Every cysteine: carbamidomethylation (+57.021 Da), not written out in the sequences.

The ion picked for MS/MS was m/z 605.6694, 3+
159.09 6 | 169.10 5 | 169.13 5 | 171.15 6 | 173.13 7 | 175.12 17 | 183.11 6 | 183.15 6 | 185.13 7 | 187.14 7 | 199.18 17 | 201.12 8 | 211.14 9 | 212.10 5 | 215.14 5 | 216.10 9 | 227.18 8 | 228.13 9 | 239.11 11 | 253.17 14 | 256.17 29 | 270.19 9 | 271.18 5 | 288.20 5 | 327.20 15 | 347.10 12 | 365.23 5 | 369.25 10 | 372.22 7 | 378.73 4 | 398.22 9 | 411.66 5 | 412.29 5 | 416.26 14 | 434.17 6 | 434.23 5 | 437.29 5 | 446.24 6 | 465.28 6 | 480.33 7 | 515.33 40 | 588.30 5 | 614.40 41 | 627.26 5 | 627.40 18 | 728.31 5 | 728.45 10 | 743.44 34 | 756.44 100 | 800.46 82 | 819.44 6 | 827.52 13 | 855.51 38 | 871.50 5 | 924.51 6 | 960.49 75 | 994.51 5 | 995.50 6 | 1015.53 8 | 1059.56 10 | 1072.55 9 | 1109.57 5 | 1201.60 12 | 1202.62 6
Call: LRPLFEVCGEVVQIR
Est. probability: 99%
Formula: C81H135N23O22S
Mass error: -0.5 ppm
Explained intensity: 69%
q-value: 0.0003
From protein: Spliceosome associated factor 3, U4/U6 recycling protein (Sart3, Q9JLI8)
Organism: Mus musculus
Order not shown by the fragments: L1-R2, P3-L4
Fragment assignments: 175.12 -> y1+ | 288.20 -> y2+ | 416.26 -> y3+ | 515.33 -> y4+ | 614.40 -> y5+ | 743.44 -> y6+ | 372.22 -> y6++ | 800.46 -> y7+ | 960.49 -> y8+ | 1059.56 -> y9+ | 270.19 -> b2+ | 480.33 -> b4+ | 627.40 -> b5+ | 756.44 -> b6+ | 378.73 -> b6++ | 855.51 -> b7+ | 1015.53 -> b8+ | 1072.55 -> b9+ | 1201.60 -> b10+ | 271.18 -> y2-NH3+ | 253.17 -> b2-NH3+ | 728.45 -> a6+ | 183.15 -> internal PL-CO | 211.14 -> internal PL | 228.13 -> internal VQ | 327.20 -> internal VVQ | 347.10 -> internal CGE

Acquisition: Taxon: Mus musculus. Sample details: strain: EGFP-SSC cell line; material: spermatogonial stem cell lysate; treatment: H3K9me2 peptide bait; time: 48 h differentiation co-culture; extract: biotin-streptavidin peptide pull-down, on-bead digest. Digestion was done with trypsin. Mass spectrometer: Orbitrap Fusion Lumos. Multiply charged fragments may be listed at their singly charged m/z, since the data were charge-deconvoluted.